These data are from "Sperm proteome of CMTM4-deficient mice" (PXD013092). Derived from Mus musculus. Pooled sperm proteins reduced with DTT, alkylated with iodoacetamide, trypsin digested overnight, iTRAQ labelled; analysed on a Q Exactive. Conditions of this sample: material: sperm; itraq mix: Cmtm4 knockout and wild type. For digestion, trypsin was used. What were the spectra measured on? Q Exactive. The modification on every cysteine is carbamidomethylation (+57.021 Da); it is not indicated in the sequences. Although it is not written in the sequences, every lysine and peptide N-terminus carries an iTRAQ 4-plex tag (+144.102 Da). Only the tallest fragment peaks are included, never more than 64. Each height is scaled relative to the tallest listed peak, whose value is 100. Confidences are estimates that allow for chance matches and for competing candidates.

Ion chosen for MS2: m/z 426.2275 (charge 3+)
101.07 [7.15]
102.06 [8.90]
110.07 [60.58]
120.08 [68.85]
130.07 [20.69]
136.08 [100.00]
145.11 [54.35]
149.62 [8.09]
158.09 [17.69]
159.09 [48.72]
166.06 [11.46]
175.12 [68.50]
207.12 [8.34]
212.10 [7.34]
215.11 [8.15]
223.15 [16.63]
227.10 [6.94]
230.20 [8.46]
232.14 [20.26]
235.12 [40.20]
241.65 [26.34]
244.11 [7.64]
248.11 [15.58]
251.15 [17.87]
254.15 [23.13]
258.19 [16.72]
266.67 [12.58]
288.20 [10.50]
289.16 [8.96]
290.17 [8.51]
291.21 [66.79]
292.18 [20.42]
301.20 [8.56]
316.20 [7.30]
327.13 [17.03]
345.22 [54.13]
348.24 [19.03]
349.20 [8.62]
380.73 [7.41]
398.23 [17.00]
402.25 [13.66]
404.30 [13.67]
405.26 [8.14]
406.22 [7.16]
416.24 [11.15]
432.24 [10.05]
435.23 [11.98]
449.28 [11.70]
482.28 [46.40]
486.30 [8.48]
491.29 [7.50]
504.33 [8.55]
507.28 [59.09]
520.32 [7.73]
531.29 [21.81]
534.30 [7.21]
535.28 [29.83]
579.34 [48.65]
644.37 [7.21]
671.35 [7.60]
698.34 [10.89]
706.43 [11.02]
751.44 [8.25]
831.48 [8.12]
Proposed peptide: FGWYPHLGR
Confidence: very strong, 99%
Mods: only the fixed ones; Molecular formula: C60[13C]3H85N16[15N]O12; Cleavages seen: 8 of 8; Specificity: one end was not made by the enzyme; Order taken from the database: none
Fragment matches:
- imm. H, 110.07
- imm. F, 120.08
- imm. Y, 136.08
- cleaved tag, 145.11
- y1-NH3, 158.09
- imm. W, 159.09
- y1, 175.12
- int(PH-CO), 207.12
- y2-NH3, 215.11
- int(HL-CO), 223.15
- y2, 232.14
- int(PH), 235.12
- y4²⁺, 241.65
- int(GW), 244.11
- int(HL), 251.15
- y5²⁺, 290.17
- b1, 292.18
- y3, 345.22
- b2, 349.20
- y4, 482.28
- a3, 507.28
- b3, 535.28
- y5, 579.34
- b4, 698.34